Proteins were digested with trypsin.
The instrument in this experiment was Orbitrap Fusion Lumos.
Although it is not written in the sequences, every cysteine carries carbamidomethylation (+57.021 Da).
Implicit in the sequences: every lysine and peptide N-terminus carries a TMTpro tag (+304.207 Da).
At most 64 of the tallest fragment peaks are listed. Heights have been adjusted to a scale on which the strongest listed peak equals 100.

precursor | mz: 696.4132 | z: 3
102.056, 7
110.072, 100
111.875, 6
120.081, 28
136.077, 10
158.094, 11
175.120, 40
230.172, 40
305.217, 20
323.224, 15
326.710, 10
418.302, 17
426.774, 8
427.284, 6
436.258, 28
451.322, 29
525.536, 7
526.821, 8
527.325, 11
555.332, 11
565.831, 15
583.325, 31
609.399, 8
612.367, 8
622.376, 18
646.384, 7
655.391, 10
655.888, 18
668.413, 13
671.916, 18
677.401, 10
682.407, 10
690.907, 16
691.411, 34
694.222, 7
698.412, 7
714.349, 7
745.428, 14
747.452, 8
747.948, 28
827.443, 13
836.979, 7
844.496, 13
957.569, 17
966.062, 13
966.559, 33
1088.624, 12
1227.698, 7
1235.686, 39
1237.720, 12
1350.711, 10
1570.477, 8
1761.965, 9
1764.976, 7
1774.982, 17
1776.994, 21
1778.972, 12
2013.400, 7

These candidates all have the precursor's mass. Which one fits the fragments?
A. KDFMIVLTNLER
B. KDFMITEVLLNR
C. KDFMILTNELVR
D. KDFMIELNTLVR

A = KDFMIVLTNLER. Count the b and y ions that match: 11 for A, 9 for B, 9 for C and 9 for D.

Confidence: 99%
Ion assignments: 102.06: imm. E, 120.08: imm. F, 158.09: y1-NH3, 175.12: y1, 305.22: tag ion, 426.77: b2²⁺, 565.83: b4²⁺, 622.38: b5²⁺, 671.92: b6²⁺, 745.43: y6, 844.50: y7, 957.57: y8, 1088.62: y9, 1235.69: y10, 1350.71: y11